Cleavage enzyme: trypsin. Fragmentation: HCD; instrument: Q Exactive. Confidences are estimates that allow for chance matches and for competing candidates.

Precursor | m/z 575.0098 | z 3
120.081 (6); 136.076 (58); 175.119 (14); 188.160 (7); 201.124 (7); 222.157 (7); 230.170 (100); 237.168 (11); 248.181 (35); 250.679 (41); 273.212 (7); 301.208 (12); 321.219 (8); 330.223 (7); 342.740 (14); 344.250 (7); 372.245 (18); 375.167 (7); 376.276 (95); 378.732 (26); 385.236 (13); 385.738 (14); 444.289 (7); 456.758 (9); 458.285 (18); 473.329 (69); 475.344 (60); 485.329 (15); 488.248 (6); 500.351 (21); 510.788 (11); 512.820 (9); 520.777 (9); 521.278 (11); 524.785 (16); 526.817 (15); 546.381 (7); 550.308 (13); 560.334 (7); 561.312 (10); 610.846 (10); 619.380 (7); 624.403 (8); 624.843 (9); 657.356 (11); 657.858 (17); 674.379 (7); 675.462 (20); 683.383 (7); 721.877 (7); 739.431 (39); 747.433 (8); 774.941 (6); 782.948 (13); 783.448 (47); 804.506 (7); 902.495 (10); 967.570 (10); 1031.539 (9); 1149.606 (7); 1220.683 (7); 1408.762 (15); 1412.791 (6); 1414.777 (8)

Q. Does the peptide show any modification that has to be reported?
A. Yes: a TMT 6/10/11-plex tag on the N-terminus and a TMT 6/10/11-plex tag on K11.

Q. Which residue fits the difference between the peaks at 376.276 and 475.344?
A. A difference of 99.068 is observed; it matches valine (V), residue mass 99.068.

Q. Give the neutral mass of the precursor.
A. The neutral mass is 1722.008 Da, from (m/z − 1.00728) × 3.

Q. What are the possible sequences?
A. (tmt)-AALRDYETVVK(tmt) (99%)

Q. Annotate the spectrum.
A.
  376.28 y1
  475.34 y2
  675.46 y4
  804.51 y5
  967.57 y6
  301.21 b1
  372.25 b2
  485.33 b3
  321.22 b4^2
  378.73 b5^2
  524.79 b7^2
  1149.61 b8
  624.84 b9^2
  674.38 b10^2
  1220.68 y8-H2O
  610.85 y8-H2O^2
  624.40 b4-NH3
  739.43 b5-NH3
  902.50 b6-NH3
  1031.54 b7-NH3
  273.21 a1
  344.25 a2
  201.12 internal TV
  136.08 imm Y
  230.17 tag ion

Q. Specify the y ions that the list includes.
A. y1, y2, y4, y5 and y6.